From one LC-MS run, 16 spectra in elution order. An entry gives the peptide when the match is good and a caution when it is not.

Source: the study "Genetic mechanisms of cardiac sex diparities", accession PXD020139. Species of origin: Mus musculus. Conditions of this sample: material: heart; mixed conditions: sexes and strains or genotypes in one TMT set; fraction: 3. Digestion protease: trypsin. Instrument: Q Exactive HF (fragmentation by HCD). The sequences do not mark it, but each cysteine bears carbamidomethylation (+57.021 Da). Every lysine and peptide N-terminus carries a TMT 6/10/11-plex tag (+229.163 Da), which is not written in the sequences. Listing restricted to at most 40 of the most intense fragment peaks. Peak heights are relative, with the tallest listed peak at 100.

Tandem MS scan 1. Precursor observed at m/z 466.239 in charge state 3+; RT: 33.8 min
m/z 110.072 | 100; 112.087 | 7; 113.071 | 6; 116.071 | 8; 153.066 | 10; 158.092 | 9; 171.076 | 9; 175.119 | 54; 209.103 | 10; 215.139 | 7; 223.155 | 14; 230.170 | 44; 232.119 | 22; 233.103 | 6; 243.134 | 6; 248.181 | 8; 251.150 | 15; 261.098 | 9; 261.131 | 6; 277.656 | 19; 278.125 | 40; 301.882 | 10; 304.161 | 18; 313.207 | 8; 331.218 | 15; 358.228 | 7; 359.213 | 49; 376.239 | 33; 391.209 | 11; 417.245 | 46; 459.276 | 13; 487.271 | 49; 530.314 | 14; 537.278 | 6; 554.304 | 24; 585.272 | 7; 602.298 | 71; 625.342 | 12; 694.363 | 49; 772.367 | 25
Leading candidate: EQDTS[-18.0106]AHLER - 90%
Intensity explained: 84%; Stretches of unproven order: none
Marked peaks:
* 110.072 = immonium H
* 112.087 = immonium R-17
* 153.066 = TS[-18.0106]-18 internal
* 158.092 = y(1)-17
* 171.076 = TS[-18.0106] internal
* 175.119 = y(1)
* 209.103 = AH internal
* 215.139 = LE-28 internal
* 223.155 = HL-28 internal
* 230.170 = whole tag
* 243.134 = LE internal
* 251.150 = HL internal
* 277.656 = y(4)(2+)
* 278.125 = S[-18.0106]AH internal
* 304.161 = y(2)
* 331.218 = a(1)
* 359.213 = b(1)
* 391.209 = S[-18.0106]AHL internal
* 417.245 = y(3)
* 459.276 = a(2)
* 487.271 = b(2)
* 537.278 = y(4)-17
* 554.304 = y(4)
* 585.272 = b(3)-17
* 602.298 = b(3)
* 625.342 = y(5)
* 694.363 = y(6)
* 772.367 = b(5)

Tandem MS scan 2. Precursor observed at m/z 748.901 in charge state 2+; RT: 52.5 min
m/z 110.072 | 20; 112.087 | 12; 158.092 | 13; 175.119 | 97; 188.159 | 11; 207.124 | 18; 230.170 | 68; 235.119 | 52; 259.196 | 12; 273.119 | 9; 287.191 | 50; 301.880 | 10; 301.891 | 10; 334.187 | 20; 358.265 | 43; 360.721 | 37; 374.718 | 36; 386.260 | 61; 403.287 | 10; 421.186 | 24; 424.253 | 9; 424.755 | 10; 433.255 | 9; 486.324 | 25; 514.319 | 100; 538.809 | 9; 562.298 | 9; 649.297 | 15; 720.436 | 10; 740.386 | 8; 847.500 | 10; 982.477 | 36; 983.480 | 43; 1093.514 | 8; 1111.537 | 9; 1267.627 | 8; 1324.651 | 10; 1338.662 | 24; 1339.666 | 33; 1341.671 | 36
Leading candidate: GVQPHVVEMDR as its M+1 isotope - 99%
Intensity explained: 78%; Stretches of unproven order: P4-H5, V7-E8, M9-D10
Marked peaks:
* 110.072 = immonium H
* 112.087 = immonium R-17
* 158.092 = y(1)-17
* 175.119 = y(1)
* 207.124 = PH-28 internal
* 230.170 = whole tag
* 235.119 = PH internal
* 259.196 = a(1)
* 273.119 = y(2)-17
* 287.191 = b(1)
* 334.187 = PHV internal
* 358.265 = a(2)
* 374.718 = b(5)(2+)
* 386.260 = b(2)
* 421.186 = y(3)
* 424.253 = b(6)(2+)
* 424.755 = b(6)(2+) M+1
* 433.255 = PHVV internal
* 486.324 = a(3)
* 514.319 = b(3)
* 562.298 = PHVVE internal
* 649.297 = y(5)
* 847.500 = b(6)
* 982.477 = y(8)
* 983.480 = y(8) M+1
* 1093.514 = y(9)-17

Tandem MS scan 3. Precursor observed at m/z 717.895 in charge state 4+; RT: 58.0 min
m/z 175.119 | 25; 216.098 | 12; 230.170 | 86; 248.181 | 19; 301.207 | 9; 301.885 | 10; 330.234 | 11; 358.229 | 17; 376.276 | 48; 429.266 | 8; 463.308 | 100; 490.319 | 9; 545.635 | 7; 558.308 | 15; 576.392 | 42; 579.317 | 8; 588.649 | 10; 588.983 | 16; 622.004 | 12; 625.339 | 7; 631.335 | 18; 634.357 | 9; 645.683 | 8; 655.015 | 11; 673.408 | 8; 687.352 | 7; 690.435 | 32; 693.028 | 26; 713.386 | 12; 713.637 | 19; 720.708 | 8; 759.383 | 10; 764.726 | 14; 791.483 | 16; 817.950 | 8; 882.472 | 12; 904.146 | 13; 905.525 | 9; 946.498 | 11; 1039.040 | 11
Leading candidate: AYKRQAEEAEEQANTNLSK as its M+1 isotope - 99%
Intensity explained: 73%; Stretches of unproven order: Y2-E10
Marked peaks:
* 216.098 = NT internal
* 230.170 = whole tag
* 301.207 = b(1)
* 376.276 = y(1)
* 463.308 = y(2)
* 545.635 = b(10)(3+)
* 576.392 = y(3)
* 588.649 = b(11)(3+)
* 588.983 = b(11)(3+) M+1
* 631.335 = b(12)(3+)
* 655.015 = b(13)(3+)
* 673.408 = y(4)-17
* 690.435 = y(4)
* 693.028 = b(14)(3+)
* 713.386 = p-17(4+)
* 713.637 = p-17(4+) M+1
* 764.726 = b(16)(3+)
* 791.483 = y(5)
* 817.950 = b(10)(2+)
* 882.472 = b(11)(2+)
* 905.525 = y(6)
* 946.498 = b(12)(2+)
* 1039.040 = b(14)(2+)

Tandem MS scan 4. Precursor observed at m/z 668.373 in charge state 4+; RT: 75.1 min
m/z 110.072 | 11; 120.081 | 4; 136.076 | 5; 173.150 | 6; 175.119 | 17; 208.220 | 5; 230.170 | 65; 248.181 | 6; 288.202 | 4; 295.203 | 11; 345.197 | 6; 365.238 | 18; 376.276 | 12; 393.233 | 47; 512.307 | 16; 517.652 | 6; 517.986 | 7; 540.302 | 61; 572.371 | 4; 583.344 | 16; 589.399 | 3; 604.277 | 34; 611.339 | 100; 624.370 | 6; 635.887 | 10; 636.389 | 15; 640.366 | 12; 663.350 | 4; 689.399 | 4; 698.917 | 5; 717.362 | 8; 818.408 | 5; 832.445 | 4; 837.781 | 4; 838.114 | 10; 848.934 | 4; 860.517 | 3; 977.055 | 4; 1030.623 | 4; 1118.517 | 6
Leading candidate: DGSDITANDKYGLAAEGKR as its M+2 isotope - 99%
Intensity explained: 32%; Stretches of unproven order: G2-D4, A7-D9, K10-Y11, G12-L13, A14-E16, G17-K18
Marked peaks:
* 136.076 = immonium Y
* 175.119 = y(1)
* 230.170 = whole tag
* 295.203 = y(3)(2+)
* 345.197 = b(1)
* 517.652 = y(10)(3+)
* 517.986 = y(10)(3+) M+1
* 572.371 = y(3)-17
* 589.399 = y(3)
* 604.277 = b(4)
* 717.362 = b(5)
* 818.408 = b(6)
* 860.517 = y(6)
* 1030.623 = y(8)
* 1118.517 = b(9)

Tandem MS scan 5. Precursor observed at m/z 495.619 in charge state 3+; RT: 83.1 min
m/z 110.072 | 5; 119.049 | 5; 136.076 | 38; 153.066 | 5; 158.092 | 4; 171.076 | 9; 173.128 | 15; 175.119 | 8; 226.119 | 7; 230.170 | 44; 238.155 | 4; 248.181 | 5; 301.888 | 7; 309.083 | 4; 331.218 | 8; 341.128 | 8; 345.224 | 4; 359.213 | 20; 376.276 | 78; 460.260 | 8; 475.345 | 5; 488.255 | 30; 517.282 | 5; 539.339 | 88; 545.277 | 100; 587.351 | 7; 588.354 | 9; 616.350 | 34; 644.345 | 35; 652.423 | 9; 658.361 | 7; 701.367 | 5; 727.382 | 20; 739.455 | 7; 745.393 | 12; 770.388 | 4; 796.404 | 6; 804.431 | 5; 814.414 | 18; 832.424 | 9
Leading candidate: EEGVTSLYK as its M+1 isotope - 99%
Intensity explained: 81%; Stretches of unproven order: none
Marked peaks:
* 136.076 = immonium Y
* 230.170 = whole tag
* 331.218 = a(1)
* 359.213 = b(1)
* 376.276 = y(1)
* 460.260 = a(2)
* 488.255 = b(2)
* 517.282 = a(3)
* 539.339 = y(2)
* 545.277 = b(3)
* 616.350 = a(4)
* 644.345 = b(4)
* 652.423 = y(3)
* 727.382 = b(5)-18
* 739.455 = y(4)
* 745.393 = b(5)
* 804.431 = a(6)
* 814.414 = b(6)-18
* 832.424 = b(6)

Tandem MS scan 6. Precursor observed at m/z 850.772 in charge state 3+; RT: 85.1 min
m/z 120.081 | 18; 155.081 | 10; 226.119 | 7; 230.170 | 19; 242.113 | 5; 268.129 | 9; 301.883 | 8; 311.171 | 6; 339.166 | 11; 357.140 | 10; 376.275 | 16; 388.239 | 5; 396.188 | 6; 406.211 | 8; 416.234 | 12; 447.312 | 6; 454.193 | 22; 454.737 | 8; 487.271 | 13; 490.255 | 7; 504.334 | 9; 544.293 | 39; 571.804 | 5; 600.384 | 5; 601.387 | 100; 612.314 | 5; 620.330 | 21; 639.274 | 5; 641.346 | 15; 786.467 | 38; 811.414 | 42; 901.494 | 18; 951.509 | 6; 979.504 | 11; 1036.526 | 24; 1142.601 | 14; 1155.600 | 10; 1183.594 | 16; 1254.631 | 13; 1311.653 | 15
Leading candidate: GEAGPP[+15.9949]GPAGFAGPP[+15.9949]GADGQPGAK - 75%
Marked peaks:
* 120.081 = immonium F
* 155.081 = GP internal
* 226.119 = QP internal
* 230.170 = whole tag
* 242.113 = P[+15.9949]GA internal
* 268.129 = GPP[+15.9949] internal
* 339.166 = AGPP[+15.9949] internal
* 357.140 = P[+15.9949]GAD internal
* 376.275 = y(1)
* 388.239 = a(2)
* 396.188 = P[+15.9949]GPAG internal
* 416.234 = b(2)
* 447.312 = y(2)
* 454.193 = PP[+15.9949]GAD internal
* 487.271 = b(3)
* 504.334 = y(3)
* 544.293 = b(4)
* 571.804 = y(10)(2+)
* 601.387 = y(4)
* 620.330 = y(11)(2+)
* 641.346 = b(5)
* 786.467 = y(6)
* 811.414 = b(7)
* 901.494 = y(7)
* 951.509 = a(9)
* 979.504 = b(9)
* 1036.526 = b(10)
* 1142.601 = y(10)
* 1155.600 = a(11)
* 1183.594 = b(11)
* 1254.631 = b(12)
* 1311.653 = b(13)

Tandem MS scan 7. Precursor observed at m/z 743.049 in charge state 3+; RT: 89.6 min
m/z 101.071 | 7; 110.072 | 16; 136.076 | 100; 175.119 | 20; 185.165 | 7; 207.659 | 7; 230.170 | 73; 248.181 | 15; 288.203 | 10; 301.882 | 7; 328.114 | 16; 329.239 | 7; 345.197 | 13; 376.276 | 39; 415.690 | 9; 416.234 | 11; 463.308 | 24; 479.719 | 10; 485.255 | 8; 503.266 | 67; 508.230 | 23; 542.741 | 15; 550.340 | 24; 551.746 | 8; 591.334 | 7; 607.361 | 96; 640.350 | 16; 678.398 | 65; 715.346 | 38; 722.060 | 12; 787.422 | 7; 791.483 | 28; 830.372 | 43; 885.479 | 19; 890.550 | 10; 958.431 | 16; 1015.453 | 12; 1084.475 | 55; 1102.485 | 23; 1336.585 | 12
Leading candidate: DASPDDQGSYAVIAGSSK as its M+1 isotope - 99%
Intensity explained: 79%; Stretches of unproven order: P4-D5, Y10-A11
Marked peaks:
* 101.071 = immonium Q
* 136.076 = immonium Y
* 230.170 = whole tag
* 328.114 = PDD internal
* 345.197 = b(1)
* 376.276 = y(1)
* 416.234 = b(2)
* 463.308 = y(2)
* 485.255 = b(3)-18
* 503.266 = b(3)
* 550.340 = y(3)
* 607.361 = y(4)
* 678.398 = y(5)
* 715.346 = b(5)
* 791.483 = y(6)
* 830.372 = b(6)
* 890.550 = y(7)
* 958.431 = b(7)
* 1015.453 = b(8)
* 1084.475 = b(9)-18
* 1102.485 = b(9)
* 1336.585 = b(11)

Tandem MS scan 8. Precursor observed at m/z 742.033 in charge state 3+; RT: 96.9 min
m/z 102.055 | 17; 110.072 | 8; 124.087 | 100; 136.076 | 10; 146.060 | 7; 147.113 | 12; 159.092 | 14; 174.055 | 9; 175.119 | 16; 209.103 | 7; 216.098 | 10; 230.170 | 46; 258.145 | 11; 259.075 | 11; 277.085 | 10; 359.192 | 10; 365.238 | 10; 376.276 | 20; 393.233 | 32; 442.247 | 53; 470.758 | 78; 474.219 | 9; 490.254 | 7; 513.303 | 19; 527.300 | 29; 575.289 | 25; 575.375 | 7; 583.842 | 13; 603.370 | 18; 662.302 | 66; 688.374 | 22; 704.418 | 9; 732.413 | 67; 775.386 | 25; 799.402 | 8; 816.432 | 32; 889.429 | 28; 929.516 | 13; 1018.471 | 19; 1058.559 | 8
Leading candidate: MEGDLNEM[+15.9949]EIQLSQANR as its M+1 isotope - 90%
Intensity explained: 36%; Stretches of unproven order: M1-E2, G3-D4, S13-N16
Marked peaks:
* 102.055 = immonium E
* 175.119 = y(1)
* 230.170 = whole tag
* 490.254 = b(2)
* 575.289 = y(5)
* 662.302 = b(4)
* 688.374 = y(6)
* 775.386 = b(5)
* 799.402 = y(7)-17
* 816.432 = y(7)
* 889.429 = b(6)
* 929.516 = y(8)
* 1018.471 = b(7)
* 1058.559 = y(9)

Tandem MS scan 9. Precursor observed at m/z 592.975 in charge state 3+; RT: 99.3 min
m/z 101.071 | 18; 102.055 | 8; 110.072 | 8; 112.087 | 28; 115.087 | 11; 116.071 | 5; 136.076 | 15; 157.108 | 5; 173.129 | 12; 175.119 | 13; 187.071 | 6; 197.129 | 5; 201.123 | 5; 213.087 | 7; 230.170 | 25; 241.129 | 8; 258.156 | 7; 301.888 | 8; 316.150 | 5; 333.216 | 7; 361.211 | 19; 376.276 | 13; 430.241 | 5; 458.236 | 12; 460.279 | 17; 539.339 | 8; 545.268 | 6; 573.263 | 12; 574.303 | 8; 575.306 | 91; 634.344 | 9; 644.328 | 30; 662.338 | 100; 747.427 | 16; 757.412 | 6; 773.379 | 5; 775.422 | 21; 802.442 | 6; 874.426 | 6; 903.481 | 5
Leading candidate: MVDSLQTSLDAET[-18.0106]R - 90%
Intensity explained: 84%; Stretches of unproven order: S8-L9, A11-E12
Marked peaks:
* 101.071 = immonium Q
* 102.055 = immonium E
* 112.087 = immonium R-17
* 157.108 = y(1)-18
* 173.129 = SL-28 internal
* 175.119 = y(1)
* 187.071 = DA internal
* 201.123 = SL internal
* 213.087 = ET[-18.0106] internal
* 230.170 = whole tag
* 241.129 = y(2)-17
* 258.156 = y(2)
* 316.150 = DSL internal
* 333.216 = a(1)
* 361.211 = b(1)
* 458.236 = y(4)
* 460.279 = b(2)
* 573.263 = y(5)
* 575.306 = b(3)
* 634.344 = a(4)
* 644.328 = b(4)-18
* 662.338 = b(4)
* 747.427 = a(5)
* 757.412 = b(5)-18
* 773.379 = y(7)
* 775.422 = b(5)
* 874.426 = y(8)
* 903.481 = b(6)

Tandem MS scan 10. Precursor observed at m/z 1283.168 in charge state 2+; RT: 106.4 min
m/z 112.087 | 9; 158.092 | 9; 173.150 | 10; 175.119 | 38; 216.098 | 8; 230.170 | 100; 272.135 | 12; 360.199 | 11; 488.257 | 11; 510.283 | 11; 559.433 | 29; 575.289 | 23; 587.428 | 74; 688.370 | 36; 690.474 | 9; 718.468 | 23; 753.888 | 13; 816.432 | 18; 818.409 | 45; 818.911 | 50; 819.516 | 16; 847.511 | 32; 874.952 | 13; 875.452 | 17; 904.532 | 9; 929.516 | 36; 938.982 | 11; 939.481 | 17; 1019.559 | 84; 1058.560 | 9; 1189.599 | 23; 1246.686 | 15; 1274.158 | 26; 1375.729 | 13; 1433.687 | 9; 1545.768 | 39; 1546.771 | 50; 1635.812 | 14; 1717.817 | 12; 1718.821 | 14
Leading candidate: KMEGDLNEMEIQLSQANR as its M+1 isotope - 99%
Intensity explained: 97%; Stretches of unproven order: L6-N7, A16-N17
Marked peaks:
* 112.087 = immonium R-17
* 158.092 = y(1)-17
* 175.119 = y(1)
* 216.098 = SQ internal
* 230.170 = whole tag
* 272.135 = y(2)-17
* 360.199 = y(3)
* 488.257 = y(4)
* 559.433 = a(1)
* 575.289 = y(5)
* 587.428 = b(1)
* 688.370 = y(6)
* 690.474 = a(2)
* 718.468 = b(2)
* 753.888 = b(9)(2+)
* 816.432 = y(7)
* 818.409 = b(10)(2+)
* 818.911 = b(10)(2+) M+1
* 819.516 = a(3)
* 847.511 = b(3)
* 874.952 = b(11)(2+)
* 875.452 = b(11)(2+) M+1
* 904.532 = b(4)
* 929.516 = y(8)
* 938.982 = b(12)(2+)
* 939.481 = b(12)(2+) M+1
* 1019.559 = b(5)
* 1058.560 = y(9)
* 1189.599 = y(10)
* 1246.686 = b(7)
* 1274.158 = p-17(2+)
* 1375.729 = b(8)
* 1545.768 = y(13)
* 1546.771 = y(13) M+1
* 1635.812 = b(10)
* 1717.817 = y(15)
* 1718.821 = y(15) M+1

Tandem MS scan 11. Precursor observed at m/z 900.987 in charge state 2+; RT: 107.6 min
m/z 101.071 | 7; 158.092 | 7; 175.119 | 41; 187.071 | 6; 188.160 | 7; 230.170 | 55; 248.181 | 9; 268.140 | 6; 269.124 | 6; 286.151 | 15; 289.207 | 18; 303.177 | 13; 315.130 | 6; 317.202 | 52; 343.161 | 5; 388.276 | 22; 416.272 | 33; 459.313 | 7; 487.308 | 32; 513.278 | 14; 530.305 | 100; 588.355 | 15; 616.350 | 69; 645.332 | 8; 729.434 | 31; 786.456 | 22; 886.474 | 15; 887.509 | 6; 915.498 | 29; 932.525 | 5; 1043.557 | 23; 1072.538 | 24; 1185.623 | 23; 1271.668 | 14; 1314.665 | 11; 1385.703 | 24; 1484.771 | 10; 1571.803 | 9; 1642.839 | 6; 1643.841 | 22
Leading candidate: SVAELGEQIDNLQR - 99%
Intensity explained: 91%; Stretches of unproven order: none
Marked peaks:
* 101.071 = immonium Q
* 158.092 = y(1)-17
* 175.119 = y(1)
* 187.071 = GE internal
* 230.170 = whole tag
* 286.151 = y(2)-17
* 289.207 = a(1)
* 303.177 = y(2)
* 315.130 = GEQ internal
* 317.202 = b(1)
* 343.161 = IDN internal
* 388.276 = a(2)
* 416.272 = b(2)
* 459.313 = a(3)
* 487.308 = b(3)
* 513.278 = y(4)-17
* 530.305 = y(4)
* 588.355 = a(4)
* 616.350 = b(4)
* 645.332 = y(5)
* 729.434 = b(5)
* 786.456 = b(6)
* 886.474 = y(7)
* 887.509 = a(7)
* 915.498 = b(7)
* 1043.557 = b(8)
* 1072.538 = y(9)
* 1185.623 = y(10)
* 1271.668 = b(10)
* 1314.665 = y(11)
* 1385.703 = b(11)
* 1484.771 = y(13)

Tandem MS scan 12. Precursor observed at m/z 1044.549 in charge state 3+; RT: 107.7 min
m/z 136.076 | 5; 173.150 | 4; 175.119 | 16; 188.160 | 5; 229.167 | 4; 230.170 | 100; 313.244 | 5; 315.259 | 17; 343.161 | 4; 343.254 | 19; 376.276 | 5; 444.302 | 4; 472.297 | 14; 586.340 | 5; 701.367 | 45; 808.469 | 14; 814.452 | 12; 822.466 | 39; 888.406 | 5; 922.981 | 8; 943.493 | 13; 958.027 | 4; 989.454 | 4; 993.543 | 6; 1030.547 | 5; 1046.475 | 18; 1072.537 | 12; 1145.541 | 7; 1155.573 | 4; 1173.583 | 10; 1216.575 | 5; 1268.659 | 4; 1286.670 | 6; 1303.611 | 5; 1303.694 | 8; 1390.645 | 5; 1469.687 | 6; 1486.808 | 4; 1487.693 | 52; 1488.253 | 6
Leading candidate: IENDIEETLKPSSAVGTSSSYTSTR as its M+1 isotope - 99%
Intensity explained: 88%; Stretches of unproven order: S18-T24
Marked peaks:
* 136.076 = immonium Y
* 175.119 = y(1)
* 230.170 = whole tag
* 315.259 = a(1)
* 343.161 = NDI internal
* 343.254 = b(1)
* 444.302 = a(2)
* 472.297 = b(2)
* 586.340 = b(3)
* 701.367 = b(4)
* 814.452 = b(5)
* 822.466 = b(10)(2+)
* 888.406 = y(8)
* 922.981 = y(16)(2+)
* 943.493 = b(6)
* 958.027 = b(13)(2+)
* 989.454 = y(9)
* 993.543 = b(14)(2+)
* 1046.475 = y(10)
* 1072.537 = b(7)
* 1145.541 = y(11)
* 1155.573 = b(8)-18
* 1173.583 = b(8)
* 1216.575 = y(12)
* 1268.659 = b(9)-18
* 1286.670 = b(9)
* 1303.611 = y(13)
* 1390.645 = y(14)
* 1469.687 = y(15)-18
* 1487.693 = y(15)

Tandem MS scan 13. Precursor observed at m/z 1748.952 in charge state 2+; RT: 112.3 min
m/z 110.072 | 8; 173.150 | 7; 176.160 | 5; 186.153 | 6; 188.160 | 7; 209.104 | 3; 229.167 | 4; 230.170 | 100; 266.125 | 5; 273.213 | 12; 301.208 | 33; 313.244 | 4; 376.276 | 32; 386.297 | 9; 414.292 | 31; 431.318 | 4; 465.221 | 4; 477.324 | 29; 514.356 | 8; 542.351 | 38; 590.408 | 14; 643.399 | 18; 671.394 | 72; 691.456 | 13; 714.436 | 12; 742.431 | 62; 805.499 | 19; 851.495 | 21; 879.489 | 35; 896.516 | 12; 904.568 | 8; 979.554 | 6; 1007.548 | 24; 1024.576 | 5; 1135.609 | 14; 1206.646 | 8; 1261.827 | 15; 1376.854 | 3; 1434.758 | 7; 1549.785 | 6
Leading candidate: ALQEAHQQALDDLQAEEDKVNTLTK as its M+1 isotope - 99%
Intensity explained: 92%; Stretches of unproven order: L10-D11, L13-E17
Marked peaks:
* 110.072 = immonium H
* 209.104 = AH internal
* 230.170 = whole tag
* 266.125 = HQ internal
* 273.213 = a(1)
* 301.208 = b(1)
* 376.276 = y(1)
* 386.297 = a(2)
* 414.292 = b(2)
* 465.221 = AHQQ internal
* 477.324 = y(2)
* 514.356 = a(3)
* 542.351 = b(3)
* 590.408 = y(3)
* 643.399 = a(4)
* 671.394 = b(4)
* 691.456 = y(4)
* 714.436 = a(5)
* 742.431 = b(5)
* 805.499 = y(5)
* 851.495 = a(6)
* 879.489 = b(6)
* 904.568 = y(6)
* 979.554 = a(7)
* 1007.548 = b(7)
* 1135.609 = b(8)
* 1206.646 = b(9)
* 1261.827 = y(7)
* 1376.854 = y(8)
* 1434.758 = b(11)
* 1549.785 = b(12)

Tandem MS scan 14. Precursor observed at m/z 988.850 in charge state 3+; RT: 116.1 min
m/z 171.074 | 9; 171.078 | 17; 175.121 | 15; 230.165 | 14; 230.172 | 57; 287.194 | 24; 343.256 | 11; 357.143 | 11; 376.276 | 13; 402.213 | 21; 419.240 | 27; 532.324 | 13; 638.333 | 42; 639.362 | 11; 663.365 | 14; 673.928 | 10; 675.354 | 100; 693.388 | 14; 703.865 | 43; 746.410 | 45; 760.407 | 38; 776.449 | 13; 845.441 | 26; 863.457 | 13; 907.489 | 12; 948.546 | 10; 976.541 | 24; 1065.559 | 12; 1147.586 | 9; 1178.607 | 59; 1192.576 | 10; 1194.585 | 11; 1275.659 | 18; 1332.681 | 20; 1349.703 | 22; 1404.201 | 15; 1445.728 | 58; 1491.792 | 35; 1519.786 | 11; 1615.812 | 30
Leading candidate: GPP[+15.9949]GRP[+15.9949]GLP[+15.9949]GADGLP[+15.9949]GPP[+15.9949]GTMLMLPFR - 65%
Marked peaks:
* 171.078 = P[+15.9949]G internal
* 175.121 = y(1)
* 230.172 = whole tag
* 287.194 = b(1)
* 357.143 = P[+15.9949]GAD internal
* 402.213 = y(3)-17
* 419.240 = y(3)
* 532.324 = y(4)
* 638.333 = y(11)(2+)
* 663.365 = y(5)
* 675.354 = b(12)(2+)
* 693.388 = b(5)-17
* 703.865 = b(13)(2+)
* 760.407 = b(14)(2+)
* 776.449 = y(6)
* 845.441 = b(16)(2+)
* 863.457 = b(7)-17
* 907.489 = y(7)
* 976.541 = b(8)-17
* 1065.559 = y(9)
* 1178.607 = y(10)
* 1275.659 = y(11)
* 1332.681 = y(12)
* 1349.703 = b(12)
* 1445.728 = y(13)

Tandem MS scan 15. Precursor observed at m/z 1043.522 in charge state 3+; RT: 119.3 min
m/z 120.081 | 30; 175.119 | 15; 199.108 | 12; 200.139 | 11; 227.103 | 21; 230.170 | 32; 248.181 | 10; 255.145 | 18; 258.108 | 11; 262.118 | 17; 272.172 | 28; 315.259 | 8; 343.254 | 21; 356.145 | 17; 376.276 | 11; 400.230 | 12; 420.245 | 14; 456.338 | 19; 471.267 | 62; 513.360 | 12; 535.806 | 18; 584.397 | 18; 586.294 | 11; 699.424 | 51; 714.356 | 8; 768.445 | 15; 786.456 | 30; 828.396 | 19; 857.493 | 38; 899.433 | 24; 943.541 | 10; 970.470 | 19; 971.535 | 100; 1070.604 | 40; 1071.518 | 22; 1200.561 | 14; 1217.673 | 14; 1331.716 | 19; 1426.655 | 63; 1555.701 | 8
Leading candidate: LLGADSANVFNIQEPEETAANQDAGAPR as its M+1 isotope - 98%
Intensity explained: 93%; Stretches of unproven order: I12-Q13, P15-E16, G25-A26
Marked peaks:
* 120.081 = immonium F
* 175.119 = y(1)
* 199.108 = EP-28 internal
* 227.103 = EP internal
* 230.170 = whole tag
* 255.145 = y(2)-17
* 258.108 = QE internal
* 262.118 = FN internal
* 272.172 = y(2)
* 315.259 = a(1)
* 343.254 = b(1)
* 356.145 = EPE internal
* 400.230 = y(4)
* 456.338 = b(2)
* 471.267 = y(5)
* 513.360 = b(3)
* 584.397 = b(4)
* 586.294 = y(6)
* 699.424 = b(5)
* 714.356 = y(7)
* 768.445 = b(6)-18
* 786.456 = b(6)
* 828.396 = y(8)
* 857.493 = b(7)
* 899.433 = y(9)
* 943.541 = a(8)
* 970.470 = y(10)
* 971.535 = b(8)
* 1070.604 = b(9)
* 1071.518 = y(11)
* 1200.561 = y(12)
* 1217.673 = b(10)
* 1331.716 = b(11)
* 1426.655 = y(14)
* 1555.701 = y(15)

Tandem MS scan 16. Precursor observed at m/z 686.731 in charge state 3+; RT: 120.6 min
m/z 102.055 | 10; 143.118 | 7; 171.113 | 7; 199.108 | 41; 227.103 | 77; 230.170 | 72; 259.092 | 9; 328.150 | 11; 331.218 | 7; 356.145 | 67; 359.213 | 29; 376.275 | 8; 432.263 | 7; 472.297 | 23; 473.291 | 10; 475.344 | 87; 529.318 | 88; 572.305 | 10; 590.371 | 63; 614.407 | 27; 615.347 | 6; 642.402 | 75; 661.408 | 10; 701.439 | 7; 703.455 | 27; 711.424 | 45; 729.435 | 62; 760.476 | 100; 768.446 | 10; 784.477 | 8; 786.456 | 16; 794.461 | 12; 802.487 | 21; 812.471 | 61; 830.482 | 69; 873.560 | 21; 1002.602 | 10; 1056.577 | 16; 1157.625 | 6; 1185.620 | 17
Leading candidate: ELGISTPEELGLDKV - 99%
Intensity explained: 93%; Stretches of unproven order: P7-E8, K14-V15
Marked peaks:
* 102.055 = immonium E
* 143.118 = LG-28 internal
* 171.113 = LG internal
* 199.108 = TP internal
* 227.103 = PE internal
* 230.170 = whole tag
* 259.092 = EE internal
* 328.150 = TPE internal
* 331.218 = a(1)
* 356.145 = PEE internal
* 359.213 = b(1)
* 472.297 = b(2)
* 473.291 = DK internal
* 475.344 = y(2)
* 529.318 = b(3)
* 590.371 = y(3)
* 614.407 = a(4)
* 642.402 = b(4)
* 701.439 = a(5)
* 703.455 = y(4)
* 711.424 = b(5)-18
* 729.435 = b(5)
* 760.476 = y(5)
* 802.487 = a(6)
* 812.471 = b(6)-18
* 830.482 = b(6)
* 873.560 = y(6)
* 1002.602 = y(7)
* 1056.577 = b(8)
* 1157.625 = a(9)
* 1185.620 = b(9)